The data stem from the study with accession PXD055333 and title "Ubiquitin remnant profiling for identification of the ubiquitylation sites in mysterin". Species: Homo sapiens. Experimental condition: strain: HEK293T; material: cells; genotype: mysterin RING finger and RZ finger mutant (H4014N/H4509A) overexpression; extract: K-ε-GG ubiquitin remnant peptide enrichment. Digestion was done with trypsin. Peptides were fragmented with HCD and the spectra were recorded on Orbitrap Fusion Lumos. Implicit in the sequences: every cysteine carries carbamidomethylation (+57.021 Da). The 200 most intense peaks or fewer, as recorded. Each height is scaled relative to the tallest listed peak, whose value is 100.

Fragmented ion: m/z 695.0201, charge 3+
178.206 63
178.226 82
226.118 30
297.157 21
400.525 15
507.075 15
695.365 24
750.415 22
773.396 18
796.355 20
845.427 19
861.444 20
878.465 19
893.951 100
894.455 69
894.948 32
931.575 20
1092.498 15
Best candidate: AGPAPPGASDGVDIQDVK[GG]FK (prob. 0.85); alternatively something else (prob. 0.15)
Theoretical neutral mass: 2082.0382 Da
Intensity explained: 52%
Cleavages seen: 6 of 19
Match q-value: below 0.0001
Neutral mass: 2082.038 Da
Peak labels:
750.415	y5
878.465	y6 +Q
845.427	y15++
893.951	y16++ +P
226.118	b3 +AGP
297.157	b4 +A
1092.498	b13
861.444	y6-NH3
894.455	y16++ isotope